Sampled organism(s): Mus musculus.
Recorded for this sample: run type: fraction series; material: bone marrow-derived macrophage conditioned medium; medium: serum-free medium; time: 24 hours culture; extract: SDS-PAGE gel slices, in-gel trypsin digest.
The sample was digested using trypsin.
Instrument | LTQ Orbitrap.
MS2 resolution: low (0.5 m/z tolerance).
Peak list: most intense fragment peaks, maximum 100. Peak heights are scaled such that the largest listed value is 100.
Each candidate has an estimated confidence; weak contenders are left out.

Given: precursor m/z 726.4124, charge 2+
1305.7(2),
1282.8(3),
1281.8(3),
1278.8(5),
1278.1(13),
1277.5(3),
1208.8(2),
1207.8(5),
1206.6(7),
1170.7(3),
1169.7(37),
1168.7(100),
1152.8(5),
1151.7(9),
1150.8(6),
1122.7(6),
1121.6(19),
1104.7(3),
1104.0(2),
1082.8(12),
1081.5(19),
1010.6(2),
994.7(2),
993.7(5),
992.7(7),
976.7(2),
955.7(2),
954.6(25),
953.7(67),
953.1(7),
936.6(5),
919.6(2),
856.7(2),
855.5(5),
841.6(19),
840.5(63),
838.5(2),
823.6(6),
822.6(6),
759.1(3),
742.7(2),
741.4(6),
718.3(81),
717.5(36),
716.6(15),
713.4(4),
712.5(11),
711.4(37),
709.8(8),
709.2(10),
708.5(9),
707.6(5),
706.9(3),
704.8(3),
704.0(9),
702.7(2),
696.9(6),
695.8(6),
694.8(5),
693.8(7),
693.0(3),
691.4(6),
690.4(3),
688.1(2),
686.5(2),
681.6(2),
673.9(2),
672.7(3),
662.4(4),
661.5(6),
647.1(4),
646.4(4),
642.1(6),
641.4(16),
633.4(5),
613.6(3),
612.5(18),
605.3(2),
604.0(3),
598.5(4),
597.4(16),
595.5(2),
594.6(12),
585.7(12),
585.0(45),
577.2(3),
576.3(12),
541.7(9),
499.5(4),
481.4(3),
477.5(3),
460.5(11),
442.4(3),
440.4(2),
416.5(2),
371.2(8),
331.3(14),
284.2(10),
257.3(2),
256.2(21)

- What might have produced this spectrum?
  (+57.02)-IISKIENHEGVR
Estimated probability: 0.85

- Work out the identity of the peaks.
  256.2 a(2) or y(2)-H2O, 284.2 b(2), 331.3 y(3), 442.4 y(4)-H2O, 460.5 y(4), 481.4 b(4)-H2O, 499.5 b(4), 541.7 y(9)++, 585.0 y(10)++, 594.6 b(5)-H2O, 597.4 y(5), 598.5 y(5) isotope, 612.5 b(5), 613.6 b(5) isotope, 641.4 y(11)++, 711.4 y(6), 712.5 y(6) isotope, 717.5 precursor-H2O++, 823.6 y(7)-NH3, 838.5 b(7)-NH3, 840.5 y(7), 841.6 y(7) isotope, 855.5 b(7), 856.7 b(7) isotope, 936.6 y(8)-NH3, 953.7 y(8), 954.6 y(8) isotope, 992.7 b(8), 993.7 b(8) isotope, 1081.5 y(9), 1104.7 b(9)-NH3, 1121.6 b(9), 1122.7 b(9) isotope, 1151.7 y(10)-NH3, 1152.8 y(10)-NH3 isotope, 1168.7 y(10), 1169.7 y(10) isotope, 1281.8 y(11), 1282.8 y(11) isotope

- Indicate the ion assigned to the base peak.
  The peak at m/z 1168.7 comes from y(10), that is, the last 10 residues (SKIENHEGVR), charge 1+.

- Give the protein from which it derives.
  Pyruvate kinase PKM (Pkm, P52480), residues 267 to 278.

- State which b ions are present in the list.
  b2, b4, b5, b7, b8 and b9.

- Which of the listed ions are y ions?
  y3, y4, y5, y6, y7, y8, y9, y10 and y11.